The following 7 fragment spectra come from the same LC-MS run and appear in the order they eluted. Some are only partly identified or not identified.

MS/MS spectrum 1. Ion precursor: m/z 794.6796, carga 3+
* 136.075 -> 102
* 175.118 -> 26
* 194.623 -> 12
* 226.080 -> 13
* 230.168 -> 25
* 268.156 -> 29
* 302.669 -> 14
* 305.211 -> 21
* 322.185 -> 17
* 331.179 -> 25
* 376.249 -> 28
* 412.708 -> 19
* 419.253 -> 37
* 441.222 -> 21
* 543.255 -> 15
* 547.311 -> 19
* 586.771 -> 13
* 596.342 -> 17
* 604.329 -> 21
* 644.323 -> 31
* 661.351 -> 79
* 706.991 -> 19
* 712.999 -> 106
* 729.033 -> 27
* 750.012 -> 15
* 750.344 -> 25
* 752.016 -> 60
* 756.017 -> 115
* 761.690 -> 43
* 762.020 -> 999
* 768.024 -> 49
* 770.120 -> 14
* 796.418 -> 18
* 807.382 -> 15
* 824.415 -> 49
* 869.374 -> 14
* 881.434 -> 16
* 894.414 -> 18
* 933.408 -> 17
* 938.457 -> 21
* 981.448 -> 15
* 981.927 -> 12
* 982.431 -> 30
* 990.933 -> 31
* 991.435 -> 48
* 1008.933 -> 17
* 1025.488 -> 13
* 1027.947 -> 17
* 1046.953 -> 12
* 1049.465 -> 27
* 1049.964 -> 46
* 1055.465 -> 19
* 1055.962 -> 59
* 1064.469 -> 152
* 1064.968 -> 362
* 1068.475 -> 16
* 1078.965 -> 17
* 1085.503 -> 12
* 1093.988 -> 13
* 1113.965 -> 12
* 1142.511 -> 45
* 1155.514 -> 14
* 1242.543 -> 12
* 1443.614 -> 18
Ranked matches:
- [TMTpro]-NQGGYGGSSSSSSYGS[Phospho]GRRF (0.45)
- [TMTpro]-NQGGYGGSSSS[Phospho]SSYGSGRRF (0.20)
- [TMTpro]-NQGGYGGSSSSS[Phospho]SYGSGRRF (0.15)
- [TMTpro]-NQGGYGGSSSSSS[Phospho]YGSGRRF (0.15)
Localization is not certain.
Ion assignments (top candidate): prec-H3PO4+++ at 762.020 | Imm-Y at 136.075 | b4 at 661.351 | b5 at 824.415 | b1 at 419.253 | b4-NH3 at 644.323 | y4++ at 268.156 | y6-H3PO4++ at 331.179 | b3 at 604.329 | cleaved tag at 305.211 | b7 at 938.457 | b2 at 547.311 | y7-H3PO4++ at 412.708 | a5 at 796.418 | b13-NH3 at 1443.614 | y2 at 322.185 | y19-H3PO4++ at 933.408 | b6 at 881.434 | b5-NH3 at 807.382 | y10-H3PO4++ at 543.255 | y18-H3PO4++ at 869.374 | y5-H3PO4++ at 302.669 | y11-H3PO4++ at 586.771 | b8 at 1025.488 | y10-H3PO4 at 1085.503

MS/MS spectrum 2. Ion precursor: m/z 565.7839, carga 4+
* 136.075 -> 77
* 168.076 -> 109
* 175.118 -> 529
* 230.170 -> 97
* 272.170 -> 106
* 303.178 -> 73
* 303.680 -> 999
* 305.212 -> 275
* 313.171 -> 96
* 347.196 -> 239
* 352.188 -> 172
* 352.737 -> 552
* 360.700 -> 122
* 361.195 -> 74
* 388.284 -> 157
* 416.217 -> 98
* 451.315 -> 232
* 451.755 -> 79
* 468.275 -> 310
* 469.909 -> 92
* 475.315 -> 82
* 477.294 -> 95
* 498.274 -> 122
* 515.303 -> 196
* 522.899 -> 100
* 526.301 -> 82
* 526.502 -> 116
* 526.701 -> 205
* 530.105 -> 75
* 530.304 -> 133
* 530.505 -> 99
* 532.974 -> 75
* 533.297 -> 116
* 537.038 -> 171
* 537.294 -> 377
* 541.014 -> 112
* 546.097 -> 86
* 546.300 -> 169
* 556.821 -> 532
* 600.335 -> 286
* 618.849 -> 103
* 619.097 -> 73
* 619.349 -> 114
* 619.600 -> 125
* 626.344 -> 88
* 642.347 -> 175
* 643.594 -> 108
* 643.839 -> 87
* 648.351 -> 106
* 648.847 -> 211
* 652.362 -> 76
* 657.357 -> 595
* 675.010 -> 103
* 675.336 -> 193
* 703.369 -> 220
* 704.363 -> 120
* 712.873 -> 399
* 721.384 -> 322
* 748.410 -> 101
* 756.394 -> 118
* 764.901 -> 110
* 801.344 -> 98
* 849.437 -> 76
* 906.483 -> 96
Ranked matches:
- [TMTpro]-YS[Phospho]PSQNSPIHHIPSRR (0.98)
Modified residues: a TMTpro tag on the N-terminus and phosphorylation on S2; Molecular formula: C89[13C]7H152N29[15N]2O30P; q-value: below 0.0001; Order taken from the database: S2-P3, P8-I9, H10-I12, P13-R15
Ion assignments: y11++ at 657.357 | y9++ at 556.821 | y1 at 175.118 | y12-NH3++ at 712.873 | b2-H3PO4 at 537.294 | y12++ at 721.384 | b1 at 468.275 | y10++ at 600.335 | cleaved tag at 305.212 | y11-NH3++ at 648.847 | y4 at 515.303 | y4-NH3 at 498.274 | y13-NH3++ at 756.394 | y13++ at 764.901 | y11-H2O++ at 648.351 | y6-NH3 at 748.410 | b4-H2O at 801.344 | y7++ at 451.755 | Imm-Y at 136.075 | b5-H3PO4 at 849.437

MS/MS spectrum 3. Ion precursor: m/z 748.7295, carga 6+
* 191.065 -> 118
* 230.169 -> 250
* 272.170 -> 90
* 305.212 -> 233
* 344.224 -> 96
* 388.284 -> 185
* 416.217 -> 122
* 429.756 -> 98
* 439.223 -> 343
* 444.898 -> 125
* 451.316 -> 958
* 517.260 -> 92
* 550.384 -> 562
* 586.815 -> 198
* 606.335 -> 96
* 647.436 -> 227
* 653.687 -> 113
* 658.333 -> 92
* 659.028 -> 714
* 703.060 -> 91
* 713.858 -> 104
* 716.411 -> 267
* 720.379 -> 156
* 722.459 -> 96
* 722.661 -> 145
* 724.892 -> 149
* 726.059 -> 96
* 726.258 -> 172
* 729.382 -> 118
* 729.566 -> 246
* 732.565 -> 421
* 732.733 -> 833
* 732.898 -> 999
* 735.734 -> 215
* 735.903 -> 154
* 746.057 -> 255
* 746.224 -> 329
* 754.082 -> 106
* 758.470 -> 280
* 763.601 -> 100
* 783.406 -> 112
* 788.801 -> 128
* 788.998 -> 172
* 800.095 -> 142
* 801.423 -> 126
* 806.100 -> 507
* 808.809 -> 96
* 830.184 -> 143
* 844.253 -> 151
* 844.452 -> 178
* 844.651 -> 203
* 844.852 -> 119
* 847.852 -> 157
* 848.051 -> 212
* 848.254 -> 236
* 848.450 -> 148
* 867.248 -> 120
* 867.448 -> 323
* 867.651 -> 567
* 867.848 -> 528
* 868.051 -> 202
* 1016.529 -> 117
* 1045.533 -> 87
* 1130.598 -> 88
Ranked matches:
- [TMTpro]-T[Phospho]AAK[TMTpro]GEAAAERPGEAAVASSPSK[TMTpro]ANGQENGHVK[TMTpro] (0.40)
- [TMTpro]-TAAK[TMTpro]GEAAAERPGEAAVASS[Phospho]PSK[TMTpro]ANGQENGHVK[TMTpro] (0.10)
Localization is not certain.
Ion assignments (top candidate): y1 at 451.316 | y2 at 550.384 | cleaved tag at 305.212 | y8++ at 586.815 | y5++ at 429.756 | y3++ at 344.224

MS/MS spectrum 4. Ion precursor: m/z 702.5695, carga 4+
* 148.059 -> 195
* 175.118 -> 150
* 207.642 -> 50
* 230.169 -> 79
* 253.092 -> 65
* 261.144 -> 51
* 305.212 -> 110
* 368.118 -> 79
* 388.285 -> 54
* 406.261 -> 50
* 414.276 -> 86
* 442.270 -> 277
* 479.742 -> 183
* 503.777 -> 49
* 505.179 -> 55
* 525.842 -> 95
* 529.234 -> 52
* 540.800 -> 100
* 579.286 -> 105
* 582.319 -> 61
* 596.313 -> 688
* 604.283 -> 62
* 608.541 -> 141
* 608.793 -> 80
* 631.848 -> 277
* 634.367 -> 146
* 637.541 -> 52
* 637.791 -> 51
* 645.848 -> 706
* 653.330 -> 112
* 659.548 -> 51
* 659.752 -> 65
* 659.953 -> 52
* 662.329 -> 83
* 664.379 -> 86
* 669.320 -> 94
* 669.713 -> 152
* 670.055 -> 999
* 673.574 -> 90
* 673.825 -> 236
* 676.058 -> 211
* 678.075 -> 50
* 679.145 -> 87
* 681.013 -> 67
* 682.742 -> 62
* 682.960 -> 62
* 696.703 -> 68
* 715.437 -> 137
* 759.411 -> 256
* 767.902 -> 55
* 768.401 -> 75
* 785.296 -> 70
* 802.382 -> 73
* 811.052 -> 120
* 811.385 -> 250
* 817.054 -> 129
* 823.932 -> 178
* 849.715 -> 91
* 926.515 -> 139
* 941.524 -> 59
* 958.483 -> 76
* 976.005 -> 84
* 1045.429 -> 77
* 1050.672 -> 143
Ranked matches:
- [TMTpro]-TVETRDGQVINETS[Phospho]QHHDDLE (0.70)
- [TMTpro]-TVETRDGQVINET[Phospho]SQHHDDLE (0.25)
Localization is not certain.
Ion assignments (top candidate): b9++ at 645.848 | b8++ at 596.313 | b11++ at 759.411 | y1 at 148.059 | b12++ at 823.932 | b3 at 634.367 | cleaved tag at 305.212 | b19+++ at 849.715 | int HDD at 368.118 | int HHDD at 505.179 | y2 at 261.144 | prec-H3PO4++++ at 678.075 | b1 at 406.261 | b6++ at 503.777

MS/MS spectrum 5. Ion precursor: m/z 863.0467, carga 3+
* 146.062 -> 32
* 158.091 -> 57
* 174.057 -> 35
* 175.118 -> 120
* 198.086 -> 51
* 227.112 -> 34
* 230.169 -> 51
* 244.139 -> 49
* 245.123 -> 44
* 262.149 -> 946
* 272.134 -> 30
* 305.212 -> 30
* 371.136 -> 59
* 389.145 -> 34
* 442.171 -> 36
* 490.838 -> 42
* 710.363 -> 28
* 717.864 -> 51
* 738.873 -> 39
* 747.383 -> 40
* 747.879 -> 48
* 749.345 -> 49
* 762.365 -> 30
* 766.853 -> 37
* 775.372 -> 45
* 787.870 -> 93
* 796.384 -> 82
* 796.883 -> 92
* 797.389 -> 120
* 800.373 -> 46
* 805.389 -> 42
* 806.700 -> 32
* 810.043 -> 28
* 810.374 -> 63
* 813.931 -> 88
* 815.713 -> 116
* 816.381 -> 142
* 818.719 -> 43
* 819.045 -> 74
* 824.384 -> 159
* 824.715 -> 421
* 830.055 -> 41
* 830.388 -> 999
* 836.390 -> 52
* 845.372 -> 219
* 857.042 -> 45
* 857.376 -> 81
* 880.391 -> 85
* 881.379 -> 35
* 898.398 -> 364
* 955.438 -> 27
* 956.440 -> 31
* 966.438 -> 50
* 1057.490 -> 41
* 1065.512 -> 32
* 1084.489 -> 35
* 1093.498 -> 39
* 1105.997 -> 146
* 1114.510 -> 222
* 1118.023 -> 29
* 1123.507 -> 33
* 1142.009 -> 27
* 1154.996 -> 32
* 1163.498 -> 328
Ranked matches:
- [Acetyl]-MNTAPSRPS[Phospho]PTRRDPYGFGDSR (0.90)
Modified residues: acetylation on the N-terminus and phosphorylation on S9; Molecular formula: C105H164N35O38PS; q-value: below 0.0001; Order taken from the database: N2-T3, A4-R7, P8-S9, P10-D14, P15-D20
Ion assignments: prec-H3PO4+++ at 830.388 | y2 at 262.149 | y8 at 898.398 | b20++ at 1163.498 | b20-H3PO4++ at 1114.510 | b14++ at 845.372 | y14-H3PO4++ 13C at 797.389 | y1 at 175.118 | y14-H3PO4++ at 796.883 | b8-NH3 at 880.391 | b14-H3PO4++ at 796.384 | prec-NH3+++ at 857.376 | b3-H2O at 371.136 | y1-NH3 at 158.091 | b9-H3PO4 at 966.438 | y2-H2O at 244.139 | b7 at 800.373 | prec-H2O+++ at 857.042 | y2-NH3 at 245.123 | b13-H3PO4++ at 738.873 | b4-H2O at 442.171 | b1 at 174.057 | y8-NH3 at 881.379 | b3 at 389.145 | b20-NH3++ at 1154.996 | a1 at 146.062 | int RD at 272.134 | y13++ at 762.365 | y20-NH3++ at 1142.009

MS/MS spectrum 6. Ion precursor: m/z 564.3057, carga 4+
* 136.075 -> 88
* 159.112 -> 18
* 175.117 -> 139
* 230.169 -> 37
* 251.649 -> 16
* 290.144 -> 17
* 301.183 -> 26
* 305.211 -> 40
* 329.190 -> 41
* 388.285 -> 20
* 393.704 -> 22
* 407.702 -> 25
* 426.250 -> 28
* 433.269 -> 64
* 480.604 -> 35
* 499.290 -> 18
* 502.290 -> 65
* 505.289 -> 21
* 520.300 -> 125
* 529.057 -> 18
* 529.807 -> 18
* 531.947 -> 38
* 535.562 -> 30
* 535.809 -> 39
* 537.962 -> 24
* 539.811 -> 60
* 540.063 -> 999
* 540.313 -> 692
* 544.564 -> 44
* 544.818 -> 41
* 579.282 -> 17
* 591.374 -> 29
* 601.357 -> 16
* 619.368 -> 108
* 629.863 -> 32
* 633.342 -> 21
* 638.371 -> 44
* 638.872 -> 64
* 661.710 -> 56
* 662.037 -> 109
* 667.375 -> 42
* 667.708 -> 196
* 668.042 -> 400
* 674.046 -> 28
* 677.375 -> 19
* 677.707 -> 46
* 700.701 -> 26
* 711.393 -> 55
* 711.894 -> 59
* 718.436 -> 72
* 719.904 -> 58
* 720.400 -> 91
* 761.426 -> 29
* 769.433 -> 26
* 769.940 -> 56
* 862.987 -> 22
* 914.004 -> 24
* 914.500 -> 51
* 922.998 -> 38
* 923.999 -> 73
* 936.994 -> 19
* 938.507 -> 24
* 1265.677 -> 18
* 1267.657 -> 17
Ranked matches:
- [TMTpro]-QSVVYGGK[TMTpro]S[Phospho]TIRDR (0.70)
- [TMTpro]-QSVVYGGK[TMTpro]ST[Phospho]IRDR (0.30)
Localization is not certain.
Ion assignments (top candidate): y1 at 175.117 | b2 at 520.300 | b3 at 619.368 | y10-H3PO4++ 13C at 720.400 | Imm-Y at 136.075 | b4 at 718.436 | b2-H2O at 502.290 | y9-H3PO4++ 13C at 638.872 | b1 at 433.269 | prec-H3PO4++++ at 539.811 | y10-H3PO4++ at 719.904 | y9-H3PO4++ at 638.371 | cleaved tag at 305.211 | a3 at 591.374 | y11-H3PO4++ at 769.433 | y2 at 290.144 | b3-H2O at 601.357

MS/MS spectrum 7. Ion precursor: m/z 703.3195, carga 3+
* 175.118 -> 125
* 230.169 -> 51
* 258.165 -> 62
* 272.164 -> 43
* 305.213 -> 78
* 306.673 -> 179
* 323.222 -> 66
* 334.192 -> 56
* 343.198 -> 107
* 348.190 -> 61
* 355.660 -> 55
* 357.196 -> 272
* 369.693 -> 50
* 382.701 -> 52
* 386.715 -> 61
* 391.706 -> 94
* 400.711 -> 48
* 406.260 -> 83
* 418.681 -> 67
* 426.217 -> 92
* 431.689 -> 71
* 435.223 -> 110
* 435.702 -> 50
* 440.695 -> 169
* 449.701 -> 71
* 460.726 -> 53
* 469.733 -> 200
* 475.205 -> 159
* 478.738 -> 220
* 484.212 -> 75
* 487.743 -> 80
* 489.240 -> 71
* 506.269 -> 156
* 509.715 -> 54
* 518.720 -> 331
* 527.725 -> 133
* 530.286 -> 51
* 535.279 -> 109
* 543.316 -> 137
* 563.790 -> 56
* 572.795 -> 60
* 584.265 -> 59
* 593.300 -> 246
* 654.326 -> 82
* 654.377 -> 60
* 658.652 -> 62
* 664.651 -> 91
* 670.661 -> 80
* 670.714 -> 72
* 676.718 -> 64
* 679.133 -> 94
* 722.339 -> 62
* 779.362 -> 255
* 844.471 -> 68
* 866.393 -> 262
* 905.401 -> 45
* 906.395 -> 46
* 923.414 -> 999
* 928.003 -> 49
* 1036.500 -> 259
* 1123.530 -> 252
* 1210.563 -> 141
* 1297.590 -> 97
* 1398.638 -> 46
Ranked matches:
- [TMTpro]-THS[Phospho]TSSSLGSGESPFSR (0.99)
Modified residues: a TMTpro tag on the N-terminus and phosphorylation on S3; Molecular formula: C78[13C]7H136N23[15N]2O35P; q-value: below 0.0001; Order taken from the database: P14-S16
Ion assignments: y9 at 923.414 | b4-H3PO4++ at 357.196 | y8 at 866.393 | y10 at 1036.500 | y7 at 779.362 | y11 at 1123.530 | y5 at 593.300 | b3-H3PO4++ at 306.673 | b5-H2O++ at 440.695 | y4 at 506.269 | y12 at 1210.563 | b2 at 543.316 | b7-H2O++ at 527.725 | y1 at 175.118 | y13 at 1297.590 | b1 at 406.260 | prec-H3PO4+++ at 670.661 | b7-H3PO4++ at 487.743 | cleaved tag at 305.213 | b6-H2O++ at 484.212 | b5++ at 449.701 | y4-NH3 at 489.240 | y6 at 722.339 | b9-H3PO4++ at 572.795 | b8-H2O++ at 584.265 | b3++ at 355.660 | b5-H3PO4++ at 400.711 | y9-NH3 at 906.395 | y14 at 1398.638 | y9-H2O at 905.401 | b2++ at 272.164

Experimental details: The study covers Homo sapiens and Bos taurus. The study develops a post-labelling treatment to reverse over-labelling of serine, threonine and tyrosine residues by NHS-ester isobaric (TMT) reagents, aiming to improve identification and quantitation. A BSA/casein digest was treated with methanol, ammonium hydroxide, hydroxylamine or methylamine, and TMTpro-labelled Expi293 human cell peptides were quenched with Tris, hydroxylamine or methylamine, then pooled and phospho-enriched to test compatibility with phosphopeptides. Sample details: strain: Expi293; material: cell line tryptic peptides; treatment: pooled quench conditions; extract: phosphopeptide enriched (Zr IMAC); pooled channels: Tris, hydroxylamine, methylamine quench. Enzymatic digestion was performed using trypsin. Run on Orbitrap Ascend, fragmented with HCD.